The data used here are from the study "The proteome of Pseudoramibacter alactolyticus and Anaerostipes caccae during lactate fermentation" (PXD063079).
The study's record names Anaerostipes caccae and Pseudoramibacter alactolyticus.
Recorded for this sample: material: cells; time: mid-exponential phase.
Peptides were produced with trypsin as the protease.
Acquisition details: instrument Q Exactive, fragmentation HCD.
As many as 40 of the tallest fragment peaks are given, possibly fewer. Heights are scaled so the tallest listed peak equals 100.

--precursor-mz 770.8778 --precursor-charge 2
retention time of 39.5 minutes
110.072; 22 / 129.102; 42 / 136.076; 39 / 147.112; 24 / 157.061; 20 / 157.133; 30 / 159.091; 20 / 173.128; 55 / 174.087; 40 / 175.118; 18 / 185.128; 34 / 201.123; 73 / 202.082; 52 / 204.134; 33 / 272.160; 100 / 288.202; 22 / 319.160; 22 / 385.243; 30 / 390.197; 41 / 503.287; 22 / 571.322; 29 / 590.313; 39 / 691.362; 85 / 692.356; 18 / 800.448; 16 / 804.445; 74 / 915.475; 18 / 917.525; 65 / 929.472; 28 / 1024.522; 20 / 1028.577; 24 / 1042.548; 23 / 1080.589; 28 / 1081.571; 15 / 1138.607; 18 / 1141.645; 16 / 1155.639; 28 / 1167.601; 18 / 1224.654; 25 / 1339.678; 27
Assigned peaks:
ion	m/z
y1 +K	147.112
y2 +G	204.134
y3 +D	319.160
y4 +A	390.197
y5 +L	503.287
y6 +S	590.313
y7 +T	691.362
y8 +I	804.445
y9 +L	917.525
y10 +Y	1080.589
y12 +GS	1224.654
y13 +D	1339.678
b2 +NS	202.082
y1-H2O	129.102
a2	174.087
LA-CO internal	157.133
SL-CO internal	173.128
LA internal	185.128
SL internal	201.123
SLA internal	272.160
Imm-Y	136.076
ID: NSDGSYLITSLADGK
Reliability: 0.99
Modifications: none | Elemental formula: C65H105N17O26 | Monoisotopic mass: 1539.7417 Da | Backbone bonds with an ion: 12 of 14 | Protein match: Ricin-type beta-trefoil lectin domain protein (HMP0721_0571, E6MEY8) | Residues: 442-456